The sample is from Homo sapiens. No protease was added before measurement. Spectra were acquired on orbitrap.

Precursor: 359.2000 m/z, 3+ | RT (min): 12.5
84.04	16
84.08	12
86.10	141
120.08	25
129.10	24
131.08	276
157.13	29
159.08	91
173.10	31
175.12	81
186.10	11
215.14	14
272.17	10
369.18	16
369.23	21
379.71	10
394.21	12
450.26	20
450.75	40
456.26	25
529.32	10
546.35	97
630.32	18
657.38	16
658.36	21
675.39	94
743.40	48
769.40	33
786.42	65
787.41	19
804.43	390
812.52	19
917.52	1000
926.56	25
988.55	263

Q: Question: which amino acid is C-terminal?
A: Arginine, symbol R.

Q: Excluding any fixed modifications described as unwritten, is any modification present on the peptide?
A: No, there is none to report.

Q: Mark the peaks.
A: y1 = 175.12; y4 = 546.35; y5 = 675.39; y6 = 804.43; y7 = 917.52; y8 = 988.55; b2 = 159.08; y4-17 = 529.32; y5-18 = 657.38; y5-17 = 658.36; y6-18 = 786.42; y6-17 = 787.41; y6-17^2 = 394.21; y7-18^2 = 450.26; y7-17^2 = 450.75; a2 = 131.08; Imm-E-18 = 84.04; Imm-K-17 = 84.08; Imm-L/I = 86.10

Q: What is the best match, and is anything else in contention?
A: SAIEESRKR [0.99]

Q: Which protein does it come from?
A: Nuclear pore complex protein Nup93 (NUP93, Q8N1F7), residues 112 to 120.

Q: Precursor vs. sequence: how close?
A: Theoretical m/z 359.2000; mass error 0.0 ppm.

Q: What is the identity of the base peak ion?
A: m/z 917.52 = y7; the last 7 residues (IEESRKR), charge 1+.

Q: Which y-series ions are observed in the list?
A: y1, y4, y5, y6, y7 and y8.